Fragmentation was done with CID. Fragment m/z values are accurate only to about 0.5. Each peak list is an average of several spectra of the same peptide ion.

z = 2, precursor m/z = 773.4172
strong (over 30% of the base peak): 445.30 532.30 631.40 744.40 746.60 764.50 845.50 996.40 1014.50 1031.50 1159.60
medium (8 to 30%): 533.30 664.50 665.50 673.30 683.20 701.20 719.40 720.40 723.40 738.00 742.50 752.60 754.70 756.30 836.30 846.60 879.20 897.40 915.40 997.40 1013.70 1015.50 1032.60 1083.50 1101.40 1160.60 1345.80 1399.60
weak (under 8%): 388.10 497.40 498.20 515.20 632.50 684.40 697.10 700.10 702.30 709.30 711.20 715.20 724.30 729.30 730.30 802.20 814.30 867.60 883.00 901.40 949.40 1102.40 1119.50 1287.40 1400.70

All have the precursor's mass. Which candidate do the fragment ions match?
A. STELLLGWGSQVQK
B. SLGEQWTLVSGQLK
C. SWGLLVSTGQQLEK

SLGEQWTLVSGQLK (B). Totals of matched b and y ions: 3 for A, 18 for B and 6 for C.

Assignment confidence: very high, 99%
Peak annotations:
| m/z | ion |
|---|---|
| 388.10 | y3 |
| 445.30 | y4 |
| 532.30 | y5 |
| 631.40 | y6 |
| 744.40 | y7 |
| 845.50 | y8 |
| 1031.50 | y9 |
| 1159.60 | y10 |
| 1345.80 | y12 |
| 701.20 | b6 |
| 802.20 | b7 |
| 915.40 | b8 |
| 1014.50 | b9 |
| 1101.40 | b10 |
| 1399.60 | b13 |
| 664.50 | y12-H2O(2+) |
| 683.20 | b6-H2O |
| 897.40 | b8-H2O |
| 996.40 | b9-H2O |
| 1083.50 | b10-H2O |
| 673.30 | a6 or y12(2+) |
| 764.50 | parent-H2O(2+) |
| 533.30 | y5 isotope |
| 632.50 | y6 isotope |
| 702.30 | b6 isotope |
| 846.60 | y8 isotope |
| 997.40 | b9-H2O isotope |
| 1015.50 | b9 isotope |
| 1032.60 | y9 isotope |
| 1102.40 | b10 isotope |
| 1160.60 | y10 isotope |
| 1400.70 | b13 isotope |